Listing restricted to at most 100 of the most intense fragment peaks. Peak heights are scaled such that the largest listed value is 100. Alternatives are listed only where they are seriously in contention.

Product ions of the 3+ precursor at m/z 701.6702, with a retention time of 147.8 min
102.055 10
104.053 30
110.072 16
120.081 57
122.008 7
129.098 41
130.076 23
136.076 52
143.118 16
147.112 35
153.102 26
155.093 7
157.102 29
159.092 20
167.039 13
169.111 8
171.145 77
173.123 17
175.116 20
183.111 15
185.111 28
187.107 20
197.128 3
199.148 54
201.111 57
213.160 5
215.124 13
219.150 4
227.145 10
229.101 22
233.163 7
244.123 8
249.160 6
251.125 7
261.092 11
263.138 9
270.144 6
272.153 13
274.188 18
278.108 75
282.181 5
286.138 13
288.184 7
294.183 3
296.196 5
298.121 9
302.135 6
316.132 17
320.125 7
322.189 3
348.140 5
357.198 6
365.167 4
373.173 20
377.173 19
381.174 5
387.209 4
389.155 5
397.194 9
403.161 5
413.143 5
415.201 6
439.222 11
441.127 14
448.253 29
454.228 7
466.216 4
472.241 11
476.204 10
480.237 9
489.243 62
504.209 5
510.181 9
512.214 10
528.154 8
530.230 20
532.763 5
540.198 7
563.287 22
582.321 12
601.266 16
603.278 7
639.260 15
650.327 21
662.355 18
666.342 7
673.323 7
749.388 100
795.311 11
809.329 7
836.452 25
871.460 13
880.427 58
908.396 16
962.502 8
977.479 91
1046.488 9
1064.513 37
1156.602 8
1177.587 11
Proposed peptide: VVC[+45.9877]QYSSLLSPMSVDAVMK
Reliability: 0.99
Calculated monoisotopic mass: 2101.9920 Da | Error: -1.5 ppm | Explained intensity: 45% | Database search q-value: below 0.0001 | Precursor neutral mass: 2101.989 Da | Order not fixed by the main ion series: S6-L8, A16-M18
Interpreted peaks:
749.388	y7
977.479	y9
489.243	y9++
880.427	y8
199.148	b2
136.076	imm. Y
1064.513	y10
147.112	y1
104.053	imm. M
448.253	y4
563.287	y5
373.173	SVDA internal
530.230	PMSVD internal
662.355	y6
316.132	SPM internal
908.396	b8-H2O
601.266	PMSVDA internal
639.260	b5
441.127	C[+45.9877]QY internal
286.138	VDA internal
795.311	b7-H2O
1177.587	y11
476.204	b4
480.237	y9-H2O++
1046.488	y10-H2O
298.121	SPM-H2O internal
540.198	VC[+45.9877]QY internal
302.135	SVD internal
415.201	PMSV internal
532.763	y10++
348.140	b3

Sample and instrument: Sample source (organism): Gallus gallus. The study asks how chicken astrovirus infection, linked to white chick syndrome, changes the spleen proteome. Twenty-one-day-old specific-pathogen-free White Leghorn chickens were orally infected with the virus or given PBS, and spleens taken 4 days later were compared by label-free quantitative proteomics and integrated with earlier RNA-seq data. The sample: strain: specific-pathogen-free White Leghorn; material: spleen; time: 4 days post-infection. Cleavage enzyme: trypsin. The mass spectrometer was Q Exactive.